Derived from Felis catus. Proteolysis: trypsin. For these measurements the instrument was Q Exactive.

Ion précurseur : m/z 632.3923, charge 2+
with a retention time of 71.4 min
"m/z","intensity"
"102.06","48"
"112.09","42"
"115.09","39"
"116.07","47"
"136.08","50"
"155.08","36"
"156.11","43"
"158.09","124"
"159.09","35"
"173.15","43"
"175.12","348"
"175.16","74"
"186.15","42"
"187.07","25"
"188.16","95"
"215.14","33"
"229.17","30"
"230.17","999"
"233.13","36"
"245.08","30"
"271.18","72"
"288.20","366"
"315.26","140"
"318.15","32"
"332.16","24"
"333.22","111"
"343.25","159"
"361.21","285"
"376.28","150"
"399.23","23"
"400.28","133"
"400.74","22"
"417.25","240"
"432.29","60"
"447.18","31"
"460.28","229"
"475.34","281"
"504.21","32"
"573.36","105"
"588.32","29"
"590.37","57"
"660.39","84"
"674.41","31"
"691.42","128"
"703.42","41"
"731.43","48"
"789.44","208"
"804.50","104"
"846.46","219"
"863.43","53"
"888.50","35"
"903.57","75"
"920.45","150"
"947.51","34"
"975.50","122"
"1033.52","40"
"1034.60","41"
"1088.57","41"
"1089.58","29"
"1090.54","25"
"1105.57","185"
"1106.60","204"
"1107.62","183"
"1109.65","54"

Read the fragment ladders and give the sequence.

The precursor at m/z 632.3923 with charge 2+ has a neutral mass of 1262.770 Da.

With water plus a proton (19.018) as the starting point, the y ladder from the C-terminus reads:
y1 376.28: +357.26 = K(+229.16)
y2 475.34: +99.06 = V
y3 590.37: +115.03 = D
y4 691.42: +101.05 = T
y5 804.50: +113.08 = L/I
y6 903.57: +99.07 = V
From the final y ion to the whole peptide (MH+): 360.21 = M with the terminal +229.16

The b series is read from the N-terminus and starts from a proton (1.007):
b1 361.21: +360.20 = M with the terminal +229.16
b2 460.28: +99.07 = V
b3 573.36: +113.08 = L/I
b4 674.41: +101.05 = T
b5 789.44: +115.03 = D
b6 888.50: +99.06 = V
Remainder from the last b ion to MH+ minus water: 357.27 = K(+229.16)

It matches [TMT6plex]-MVITDVK[TMT6plex], which is 1262.767 Da by calculation. The masses do not tell L from I, so that choice is not read from the ladders.

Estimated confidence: 0.99
Assignments: tag ion at 230.17, b1 at 361.21, y2 at 475.34, b2 at 460.28, b5 at 789.44, y1 at 376.28, y4 at 691.42, a1 at 333.22, b3 at 573.36, y5 at 804.50, y6 at 903.57, a2 at 432.29, y3 at 590.37, b6 at 888.50, b4 at 674.41